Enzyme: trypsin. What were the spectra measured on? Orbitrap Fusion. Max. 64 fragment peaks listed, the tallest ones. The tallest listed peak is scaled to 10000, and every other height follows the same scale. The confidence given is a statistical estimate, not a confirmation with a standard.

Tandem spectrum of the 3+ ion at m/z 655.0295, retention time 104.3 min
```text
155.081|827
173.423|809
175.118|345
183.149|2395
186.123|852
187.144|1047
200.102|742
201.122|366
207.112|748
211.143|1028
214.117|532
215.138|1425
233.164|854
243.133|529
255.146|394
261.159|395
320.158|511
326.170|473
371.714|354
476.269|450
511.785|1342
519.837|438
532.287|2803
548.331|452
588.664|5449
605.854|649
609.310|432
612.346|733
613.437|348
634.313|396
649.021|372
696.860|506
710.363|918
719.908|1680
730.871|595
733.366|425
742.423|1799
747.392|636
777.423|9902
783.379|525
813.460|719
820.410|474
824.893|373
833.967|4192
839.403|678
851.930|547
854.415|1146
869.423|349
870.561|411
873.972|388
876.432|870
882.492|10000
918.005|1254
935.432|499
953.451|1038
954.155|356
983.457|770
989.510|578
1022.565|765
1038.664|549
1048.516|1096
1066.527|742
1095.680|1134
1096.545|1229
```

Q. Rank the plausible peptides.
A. {"GAAPIDEVRLQAPIPYPR": "secure"}

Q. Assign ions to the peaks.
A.
- 175.118: y1
- 183.149: int. PI-CO
- 200.102: b3
- 211.143: int. PI
- 255.146: y2-NH3
- 326.170: int. PID
- 371.714: y6^2+
- 511.785: b10^2+
- 532.287: y4
- 588.664: y15^3+
- 605.854: y10^2+
- 612.346: y16^3+
- 649.021: prec-H2O^3+
- 719.908: y12^2+
- 742.423: y6
- 777.423: y13^2+
- 813.460: y7
- 833.967: y14^2+
- 873.972: y15-NH3^2+
- 882.492: y15^2+
- 918.005: y16^2+
- 1022.565: b10
Likely also present: EIINETMVFGR/2 at m/z 654.83, with b2 243.133, y6 710.363, y7 839.403, y8 953.451, y9 1066.527